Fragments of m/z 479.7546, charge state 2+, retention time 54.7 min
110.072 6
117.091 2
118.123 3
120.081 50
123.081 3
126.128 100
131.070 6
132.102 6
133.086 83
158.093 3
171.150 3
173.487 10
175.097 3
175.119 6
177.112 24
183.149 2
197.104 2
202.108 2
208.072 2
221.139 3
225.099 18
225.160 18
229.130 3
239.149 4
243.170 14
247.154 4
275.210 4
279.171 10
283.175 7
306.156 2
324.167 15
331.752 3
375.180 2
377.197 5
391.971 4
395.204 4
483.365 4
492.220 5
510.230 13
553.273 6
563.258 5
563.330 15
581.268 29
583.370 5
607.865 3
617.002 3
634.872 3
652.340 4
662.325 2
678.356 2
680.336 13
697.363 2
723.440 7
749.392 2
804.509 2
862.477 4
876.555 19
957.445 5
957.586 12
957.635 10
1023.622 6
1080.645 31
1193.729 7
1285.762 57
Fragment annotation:
132.102 → y1
279.171 → y2
225.099 → b2
324.167 → b3
395.204 → b4
510.230 → b5
581.268 → b6
680.336 → b7
306.156 → b3-H2O
377.197 → b4-H2O
492.220 → b5-H2O
563.258 → b6-H2O
662.325 → b7-H2O
197.104 → a2
553.273 → a6
652.340 → a7
110.072 → imm. H
120.081 → imm. F
Ranking:
  SHVADAVFL (secure)
PTMs: none
Elemental formula: C44H67N11O13
Theoretical neutral mass: 957.4920 Da
Bond coverage: 7 of 8
Source protein: tRNA (adenine(58)-N(1))-methyltransferase catalytic subunit TRMT61A (TRMT61A, Q96FX7)
Location: 172-180
Organism: Homo sapiens
Precursor neutral mass: 957.495 Da
Order taken from the database: S1-H2

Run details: The biological source of the sample is Homo sapiens. The study characterized the MHC class I immunopeptidome of primary breast tumours from two subtypes, hormone-receptor positive and triple negative, to find tumour-specific and tumour-associated antigens for immunotherapy. Peptide identifications were made against personalized proteogenomic databases built from each tumour's RNA-Seq data. This deposit holds a subset of the tumours, several injected twice. Conditions of this sample: material: primary breast tumour tissue; clinical group: breast cancer; treatment: none (no chemotherapy before resection); extract: MHC class I-associated peptides. Peptides analyzed as is, no protease digest. The mass spectrometer used for acquisition was Orbitrap Fusion.